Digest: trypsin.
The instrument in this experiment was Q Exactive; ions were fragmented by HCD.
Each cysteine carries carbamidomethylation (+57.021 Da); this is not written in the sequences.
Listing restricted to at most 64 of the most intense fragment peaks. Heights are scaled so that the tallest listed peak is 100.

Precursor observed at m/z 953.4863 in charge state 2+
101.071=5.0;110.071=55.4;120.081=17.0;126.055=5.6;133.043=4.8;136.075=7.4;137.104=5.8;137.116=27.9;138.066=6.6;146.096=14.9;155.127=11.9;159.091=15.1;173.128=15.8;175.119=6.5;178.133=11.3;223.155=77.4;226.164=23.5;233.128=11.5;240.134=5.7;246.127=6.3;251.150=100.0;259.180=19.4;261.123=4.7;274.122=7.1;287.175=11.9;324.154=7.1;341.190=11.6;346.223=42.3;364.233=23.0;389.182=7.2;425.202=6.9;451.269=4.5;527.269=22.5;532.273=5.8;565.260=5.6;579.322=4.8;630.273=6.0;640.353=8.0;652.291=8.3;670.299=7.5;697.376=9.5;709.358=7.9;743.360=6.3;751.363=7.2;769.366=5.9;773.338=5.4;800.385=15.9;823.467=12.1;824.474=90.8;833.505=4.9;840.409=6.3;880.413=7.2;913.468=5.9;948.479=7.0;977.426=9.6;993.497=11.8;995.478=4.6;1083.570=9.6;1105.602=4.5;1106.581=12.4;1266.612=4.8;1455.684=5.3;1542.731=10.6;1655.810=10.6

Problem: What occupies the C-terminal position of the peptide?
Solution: That is lysine (K).

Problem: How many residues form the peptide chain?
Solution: It has 17 residues.

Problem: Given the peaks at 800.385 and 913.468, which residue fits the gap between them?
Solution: A residue mass of 113.084, that of leucine or isoleucine (L/I), matches the observed gap of 113.083.

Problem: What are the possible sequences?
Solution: HLISGAEDGLICIWDAK(+8.01) (99%)

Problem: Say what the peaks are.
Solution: H immonium = 110.071, C(cam) immonium = 133.043, y1-H2O = 137.116, y1 = 155.127, W immonium = 159.091, a2 = 223.155, y2 = 226.164, IC-CO internal = 246.127, b2 = 251.150, IC internal = 274.122, y3 = 341.190, b3-H2O = 346.223, b3 = 364.233, b4 = 451.269, y4 = 527.269, b6 = 579.322, y5 = 640.353, y6 = 800.385, b9 = 880.413, y7 = 913.468, b10 = 993.497, y9 = 1083.570, b11 = 1106.581, b12 = 1266.612, y14 = 1542.731, y15 = 1655.810

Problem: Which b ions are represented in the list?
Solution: b2, b3, b4, b6, b9, b10, b11 and b12.

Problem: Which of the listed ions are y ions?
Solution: y1, y2, y3, y4, y5, y6, y7, y9, y14 and y15.

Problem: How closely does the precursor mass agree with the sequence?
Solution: Calculation gives m/z 953.4846, hence an error of +1.8 ppm.